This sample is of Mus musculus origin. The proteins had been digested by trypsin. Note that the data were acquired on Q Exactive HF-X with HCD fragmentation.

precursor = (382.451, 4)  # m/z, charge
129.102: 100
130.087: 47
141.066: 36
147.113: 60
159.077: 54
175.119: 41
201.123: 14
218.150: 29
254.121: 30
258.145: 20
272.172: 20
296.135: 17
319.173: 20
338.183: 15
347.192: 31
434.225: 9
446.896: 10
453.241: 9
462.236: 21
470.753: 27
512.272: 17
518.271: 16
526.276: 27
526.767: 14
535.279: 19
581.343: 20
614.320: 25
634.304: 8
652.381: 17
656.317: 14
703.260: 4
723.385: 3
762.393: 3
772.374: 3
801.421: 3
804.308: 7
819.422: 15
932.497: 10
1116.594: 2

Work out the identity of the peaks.
m/z 147.11: y1+
m/z 218.15: y2+
m/z 347.19: y3+
m/z 434.23: y4+
m/z 634.30: y6+
m/z 762.39: y7+
m/z 819.42: y8+
m/z 932.50: y9+
m/z 535.28: y10++
m/z 614.32: y12++
m/z 129.10: y1-H2O+
m/z 130.09: y1-NH3+
m/z 201.12: y2-NH3+
m/z 526.28: y10-H2O++
m/z 526.77: y10-NH3++
m/z 296.14: int(ASH)
m/z 338.18: int(SHL)

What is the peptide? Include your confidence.
LGEASHLGKEASEAK, probability 99%

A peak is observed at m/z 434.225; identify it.
Identity of m/z 434.225: y4+ - the last 4 residues (SEAK), charge 1+.

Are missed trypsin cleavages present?
The count is 1, after K9.

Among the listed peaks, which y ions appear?
y1, y2, y3, y4, y6, y7, y8, y9, y10 and y12.